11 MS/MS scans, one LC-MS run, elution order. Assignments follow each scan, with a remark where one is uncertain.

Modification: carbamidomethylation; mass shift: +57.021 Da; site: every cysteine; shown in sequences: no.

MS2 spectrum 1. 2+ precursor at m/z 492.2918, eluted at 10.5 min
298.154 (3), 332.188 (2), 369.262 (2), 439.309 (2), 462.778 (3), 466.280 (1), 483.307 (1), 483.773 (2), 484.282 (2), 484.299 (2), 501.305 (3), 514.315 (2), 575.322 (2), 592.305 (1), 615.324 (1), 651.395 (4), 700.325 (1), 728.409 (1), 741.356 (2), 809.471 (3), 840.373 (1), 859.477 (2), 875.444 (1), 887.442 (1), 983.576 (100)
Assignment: RVINPATGR
Posterior probability: 90%
Calculated mass: 982.5672 Da; Protein: SusC-like TonB-dependent receptor (Fjoh_0403, A5FMY7); Peptide ends: one end was not made by the enzyme; Order not shown by the fragments: R1-V2, P5-A6, T7-G8
Annotated peaks: 615.324 y6, 728.409 y7, 369.262 b3, 483.307 b4, 651.395 b6, 809.471 b8, 466.280 b4-NH3, 983.576 prec

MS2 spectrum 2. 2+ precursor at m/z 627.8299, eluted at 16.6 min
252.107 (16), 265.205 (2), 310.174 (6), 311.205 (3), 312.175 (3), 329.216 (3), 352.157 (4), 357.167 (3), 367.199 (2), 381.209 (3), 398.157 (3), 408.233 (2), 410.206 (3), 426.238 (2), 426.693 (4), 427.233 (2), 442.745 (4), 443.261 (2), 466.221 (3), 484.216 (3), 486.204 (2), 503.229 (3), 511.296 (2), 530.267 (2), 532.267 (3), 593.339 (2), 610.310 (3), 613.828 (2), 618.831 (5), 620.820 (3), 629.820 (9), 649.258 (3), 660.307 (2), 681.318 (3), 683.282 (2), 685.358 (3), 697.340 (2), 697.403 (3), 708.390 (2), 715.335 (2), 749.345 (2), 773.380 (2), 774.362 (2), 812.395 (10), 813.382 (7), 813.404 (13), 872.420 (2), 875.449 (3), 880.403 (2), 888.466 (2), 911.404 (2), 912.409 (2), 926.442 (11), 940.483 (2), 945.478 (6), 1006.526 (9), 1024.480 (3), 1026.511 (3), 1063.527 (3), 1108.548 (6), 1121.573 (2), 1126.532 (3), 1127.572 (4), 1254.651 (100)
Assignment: KTVNPANYGYK
Posterior probability: 99%
Calculated mass: 1253.6404 Da; Peptide ends: one end was not made by the enzyme; Order not shown by the fragments: T2-V3, A6-N7
Annotated peaks: 310.174 y2, 367.199 y3, 530.267 y4, 715.335 y6, 812.395 y7, 926.442 y8, 1126.532 y10, 329.216 b3, 443.261 b4, 888.466 b8, 945.478 b9, 1108.548 b10, 311.205 b3-H2O, 426.238 b4-NH3, 593.339 b6-H2O, 618.831 prec-H2O(2+), 1254.651 prec, 503.229 int. PANYG

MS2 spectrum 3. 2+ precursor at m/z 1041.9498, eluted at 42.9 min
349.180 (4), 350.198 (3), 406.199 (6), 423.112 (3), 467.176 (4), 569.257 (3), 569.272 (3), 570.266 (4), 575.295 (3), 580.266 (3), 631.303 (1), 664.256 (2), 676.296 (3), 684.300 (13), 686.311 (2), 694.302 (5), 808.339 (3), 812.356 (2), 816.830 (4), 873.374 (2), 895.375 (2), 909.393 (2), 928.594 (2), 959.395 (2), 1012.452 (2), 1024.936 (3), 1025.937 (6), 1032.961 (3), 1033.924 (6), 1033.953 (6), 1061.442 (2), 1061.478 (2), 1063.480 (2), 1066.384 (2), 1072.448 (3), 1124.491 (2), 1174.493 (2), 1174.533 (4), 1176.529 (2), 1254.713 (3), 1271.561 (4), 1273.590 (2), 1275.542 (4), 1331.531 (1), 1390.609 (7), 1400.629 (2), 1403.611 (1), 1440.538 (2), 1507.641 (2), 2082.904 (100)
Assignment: LN[Deamidated]TSYNNTNTFQDYGSSR
Posterior probability: 70%
Also possible: LNTSYN[Deamidated]NTNTFQDYGSSR 20%
Protein: Iron complex outermembrane recepter protein (SAMN05444388_11291, A0A1M5TY00)
Annotated peaks for the first candidate: 349.180 y3, 406.199 y4, 569.272 y5, 684.300 y6, 812.356 y7, 1174.493 y10, 1275.542 y11, 580.266 b5, 694.302 b6, 808.339 b7, 909.393 b8, 1124.491 b10, 1271.561 b11, 686.311 y12-H2O(2+), 676.296 b6-H2O, 1032.961 prec-H2O(2+), 2082.904 prec, 467.176 int. N[Deamidated]TSY

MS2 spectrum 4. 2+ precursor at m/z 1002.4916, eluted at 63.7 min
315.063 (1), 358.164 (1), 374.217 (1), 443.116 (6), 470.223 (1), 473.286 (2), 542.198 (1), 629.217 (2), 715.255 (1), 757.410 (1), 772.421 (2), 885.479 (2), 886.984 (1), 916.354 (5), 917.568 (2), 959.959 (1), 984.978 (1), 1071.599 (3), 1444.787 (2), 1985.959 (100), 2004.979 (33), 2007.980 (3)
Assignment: GCPEVTSEALEDLKVQAR isolated at M+2
Posterior probability: 60%
Annotated peaks: 374.217 y3, 473.286 y4, 1071.599 y9

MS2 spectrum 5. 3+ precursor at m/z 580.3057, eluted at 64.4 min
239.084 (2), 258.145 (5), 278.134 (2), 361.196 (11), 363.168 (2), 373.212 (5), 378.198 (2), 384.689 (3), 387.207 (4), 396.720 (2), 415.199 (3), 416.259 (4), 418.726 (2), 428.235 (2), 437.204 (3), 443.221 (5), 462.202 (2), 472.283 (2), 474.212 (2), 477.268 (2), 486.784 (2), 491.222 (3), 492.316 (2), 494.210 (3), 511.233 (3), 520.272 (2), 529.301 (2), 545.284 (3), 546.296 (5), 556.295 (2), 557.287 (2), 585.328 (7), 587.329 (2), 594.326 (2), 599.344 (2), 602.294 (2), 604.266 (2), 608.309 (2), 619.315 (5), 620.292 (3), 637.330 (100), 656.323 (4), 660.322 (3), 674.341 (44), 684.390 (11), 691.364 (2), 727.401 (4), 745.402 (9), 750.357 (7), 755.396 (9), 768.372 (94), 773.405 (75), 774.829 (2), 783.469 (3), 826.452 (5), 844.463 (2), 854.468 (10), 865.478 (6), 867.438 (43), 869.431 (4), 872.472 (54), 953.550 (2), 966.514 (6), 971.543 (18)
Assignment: TSKLDEVVVMGFASQK
Posterior probability: 90%
Calculated mass: 1737.8971 Da; Protein: SusC-like TonB-dependent receptor (Fjoh_4814, A5FAF5); Peptide ends: one end was not made by the enzyme; Order not shown by the fragments: T1-E6, G11-K16
Annotated peaks: 637.330 y6, 768.372 y7, 384.689 y7(2+), 867.438 y8, 966.514 y9, 674.341 b6, 773.405 b7, 387.207 b7(2+), 872.472 b8, 971.543 b9, 258.145 y2-NH3, 619.315 y6-H2O, 750.357 y7-H2O, 656.323 b6-H2O, 755.396 b7-H2O, 378.198 b7-H2O(2+), 854.468 b8-H2O, 477.268 b9-H2O(2+), 363.168 int. GFAS

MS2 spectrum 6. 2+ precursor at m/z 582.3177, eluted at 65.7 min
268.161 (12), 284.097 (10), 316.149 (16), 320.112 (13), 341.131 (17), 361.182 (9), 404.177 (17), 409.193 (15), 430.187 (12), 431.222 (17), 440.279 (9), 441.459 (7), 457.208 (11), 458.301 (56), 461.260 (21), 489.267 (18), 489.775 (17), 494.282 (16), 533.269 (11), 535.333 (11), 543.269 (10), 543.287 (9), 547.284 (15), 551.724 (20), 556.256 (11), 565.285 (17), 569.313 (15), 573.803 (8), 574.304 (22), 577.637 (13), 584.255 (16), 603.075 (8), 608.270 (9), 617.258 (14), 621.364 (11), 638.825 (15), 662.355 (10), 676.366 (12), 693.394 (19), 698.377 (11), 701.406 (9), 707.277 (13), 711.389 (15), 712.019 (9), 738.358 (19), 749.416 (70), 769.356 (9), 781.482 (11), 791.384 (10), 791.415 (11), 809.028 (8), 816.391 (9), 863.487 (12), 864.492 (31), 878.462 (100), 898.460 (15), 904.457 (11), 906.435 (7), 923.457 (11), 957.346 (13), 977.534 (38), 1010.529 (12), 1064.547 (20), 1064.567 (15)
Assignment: VSVEQYPTLK
Posterior probability: 99%
Calculated mass: 1162.6234 Da; Peptide ends: one end was not made by the enzyme; Order not shown by the fragments: P7-T8, L9-K10
Annotated peaks: 458.301 y4, 621.364 y5, 749.416 y6, 878.462 y7, 977.534 y8, 489.267 y8(2+), 1064.567 y9, 543.269 b5, 904.457 b8, 440.279 y4-H2O, 431.222 y7-NH3(2+), 268.161 b3-H2O, 573.803 prec-NH3(2+), 316.149 int. SVE

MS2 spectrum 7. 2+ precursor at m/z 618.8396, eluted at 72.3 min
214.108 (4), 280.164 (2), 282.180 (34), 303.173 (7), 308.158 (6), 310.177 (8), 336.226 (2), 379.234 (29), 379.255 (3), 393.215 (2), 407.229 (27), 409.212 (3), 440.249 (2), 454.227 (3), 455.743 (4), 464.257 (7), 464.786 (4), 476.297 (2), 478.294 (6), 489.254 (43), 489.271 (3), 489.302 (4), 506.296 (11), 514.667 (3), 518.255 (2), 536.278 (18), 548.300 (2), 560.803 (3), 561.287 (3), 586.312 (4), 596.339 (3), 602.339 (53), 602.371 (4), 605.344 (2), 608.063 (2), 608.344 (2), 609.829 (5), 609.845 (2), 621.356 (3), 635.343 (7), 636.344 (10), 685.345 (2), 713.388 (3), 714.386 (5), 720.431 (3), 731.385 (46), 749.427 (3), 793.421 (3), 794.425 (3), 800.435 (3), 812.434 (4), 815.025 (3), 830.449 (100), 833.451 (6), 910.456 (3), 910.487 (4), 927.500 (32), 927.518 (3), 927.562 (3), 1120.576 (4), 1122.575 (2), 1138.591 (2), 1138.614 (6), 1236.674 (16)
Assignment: VN[Ammonia-loss]LPVEIWQR
Posterior probability: 75%
Annotated peaks: 303.173 y2, 489.254 y3, 602.339 y4, 731.385 y5, 830.449 y6, 927.500 y7, 464.257 y7(2+), 310.177 b3, 407.229 b4, 506.296 b5, 635.343 b6, 812.434 y6-H2O, 910.487 y7-NH3, 455.743 y7-NH3(2+), 1120.576 y9-NH3, 560.803 y9-NH3(2+), 489.271 b5-NH3, 282.180 a3, 379.234 a4, 609.829 prec-H2O(2+), 1236.674 prec, 308.158 int. N[Ammonia-loss]LP

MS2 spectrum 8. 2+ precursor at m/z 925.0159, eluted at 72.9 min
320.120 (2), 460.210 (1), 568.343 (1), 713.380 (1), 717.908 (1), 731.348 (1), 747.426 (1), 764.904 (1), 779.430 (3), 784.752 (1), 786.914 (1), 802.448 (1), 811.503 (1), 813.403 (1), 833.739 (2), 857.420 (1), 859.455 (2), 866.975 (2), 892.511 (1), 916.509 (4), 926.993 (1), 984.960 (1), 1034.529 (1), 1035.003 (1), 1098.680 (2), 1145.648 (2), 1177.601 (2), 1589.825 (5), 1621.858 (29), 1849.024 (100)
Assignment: VKPAQYGNVINYLEIK
Posterior probability: 85%
Calculated mass: 1848.0145 Da; Protein: Porin (Fjoh_1926, A5FIK3); Peptide ends: one end was not made by the enzyme; Order not shown by the fragments: V1-K2, P3-V9, N11-E14, I15-K16
Annotated peaks: 779.430 y6, 892.511 y7, 1621.858 y14, 1589.825 b14, 866.975 y15-NH3(2+), 786.914 b14-NH3(2+), 916.509 prec-NH3(2+), 1849.024 prec

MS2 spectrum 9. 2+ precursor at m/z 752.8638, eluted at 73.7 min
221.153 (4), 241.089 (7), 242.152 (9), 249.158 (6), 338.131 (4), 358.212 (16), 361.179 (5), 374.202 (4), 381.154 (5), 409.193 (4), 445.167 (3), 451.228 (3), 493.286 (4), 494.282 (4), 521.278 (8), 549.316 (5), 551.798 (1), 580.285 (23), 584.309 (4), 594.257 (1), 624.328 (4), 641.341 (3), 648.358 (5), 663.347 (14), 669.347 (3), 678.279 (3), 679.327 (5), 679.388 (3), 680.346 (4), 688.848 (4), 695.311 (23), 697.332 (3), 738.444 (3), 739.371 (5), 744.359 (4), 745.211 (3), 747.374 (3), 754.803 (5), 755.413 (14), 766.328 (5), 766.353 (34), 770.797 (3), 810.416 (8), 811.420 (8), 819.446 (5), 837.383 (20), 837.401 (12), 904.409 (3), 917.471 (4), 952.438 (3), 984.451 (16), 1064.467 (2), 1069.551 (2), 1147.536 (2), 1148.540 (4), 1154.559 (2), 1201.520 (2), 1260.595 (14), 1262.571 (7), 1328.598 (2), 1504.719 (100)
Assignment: FPIYFAAN[Deamidated]GSNFR
Posterior probability: 99%
Calculated mass: 1503.7147 Da; Protein: RagB/SusD domain protein (Fjoh_4672, A5FAV5); Order not shown by the fragments: G9-R13
Annotated peaks: 580.285 y5, 695.311 y6, 766.353 y7, 837.383 y8, 984.451 y9, 1147.536 y10, 1260.595 y11, 679.327 y12(2+), 358.212 b3, 521.278 b4, 739.371 b6, 810.416 b7, 678.279 y6-NH3, 744.359 prec-NH3(2+), 1504.719 prec, 663.347 int. PIYFAA, 811.420 b7 M+1, 1148.540 y10 M+1

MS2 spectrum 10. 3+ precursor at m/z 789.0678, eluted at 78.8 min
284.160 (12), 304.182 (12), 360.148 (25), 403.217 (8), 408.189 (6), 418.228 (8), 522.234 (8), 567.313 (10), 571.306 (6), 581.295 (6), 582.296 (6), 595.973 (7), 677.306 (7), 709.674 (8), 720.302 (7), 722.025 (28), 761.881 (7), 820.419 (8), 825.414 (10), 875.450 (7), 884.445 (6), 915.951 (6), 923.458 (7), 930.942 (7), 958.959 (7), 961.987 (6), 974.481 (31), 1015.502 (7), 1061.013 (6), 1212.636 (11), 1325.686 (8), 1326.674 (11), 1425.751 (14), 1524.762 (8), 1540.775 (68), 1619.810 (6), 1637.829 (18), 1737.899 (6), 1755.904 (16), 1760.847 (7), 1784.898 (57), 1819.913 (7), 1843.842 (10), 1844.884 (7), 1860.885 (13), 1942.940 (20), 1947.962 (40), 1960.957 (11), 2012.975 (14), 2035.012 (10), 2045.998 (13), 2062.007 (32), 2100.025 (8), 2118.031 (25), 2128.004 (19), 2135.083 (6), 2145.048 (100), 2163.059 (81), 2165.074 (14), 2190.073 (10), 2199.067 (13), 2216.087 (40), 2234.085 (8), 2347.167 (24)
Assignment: TTVTNFGLAHVANVDPFYNTAL
Posterior probability: 99%
Calculated mass: 2364.1750 Da; Peptide ends: one end was not made by the enzyme; Order not shown by the fragments: T1-T4, N5-V11
Annotated peaks: 304.182 y3, 418.228 y4, 581.295 y5, 825.414 y7, 403.217 b4, 571.306 b11(2+), 1212.636 b12, 1326.674 b13, 1425.751 b14, 1540.775 b15, 1637.829 b16, 1784.898 b17, 1947.962 b18, 974.481 b18(2+), 2062.007 b19, 2163.059 b20, 2234.085 b21, 915.951 y17-H2O(2+), 2045.998 y19-H2O, 284.160 b3-H2O, 761.881 b15-H2O(2+), 1619.810 b16-H2O, 884.445 b17-NH3(2+), 2145.048 b20-H2O, 2216.087 b21-H2O, 408.189 int. PFY, 522.234 int. PFYN

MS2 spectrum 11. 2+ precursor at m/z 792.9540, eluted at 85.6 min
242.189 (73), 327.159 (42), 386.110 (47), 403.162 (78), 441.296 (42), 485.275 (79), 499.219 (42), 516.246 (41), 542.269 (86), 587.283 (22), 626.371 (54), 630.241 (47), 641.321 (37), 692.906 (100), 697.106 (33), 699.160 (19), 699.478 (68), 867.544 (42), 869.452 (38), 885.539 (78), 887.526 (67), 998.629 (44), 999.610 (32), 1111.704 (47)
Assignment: AEMAALIEGVLAAVVK
Posterior probability: 90%
Calculated mass: 1583.8957 Da; Protein: Aminopeptidase (SAMN05444388_101787, A0A1M6Q3V5); Peptide ends: one end was not made by the enzyme; Order not shown by the fragments: A1-E2, M3-A4, E8-G9, V10-K16
Annotated peaks: 699.478 y7, 885.539 y9, 998.629 y10, 1111.704 y11, 692.906 y14(2+), 403.162 b4, 587.283 b6, 867.544 y9-H2O

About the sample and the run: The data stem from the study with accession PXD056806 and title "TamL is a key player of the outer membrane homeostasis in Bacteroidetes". The sample material stems from Flavobacterium johnsoniae. Protease for the digest: trypsin. The data come from timsTOF Pro.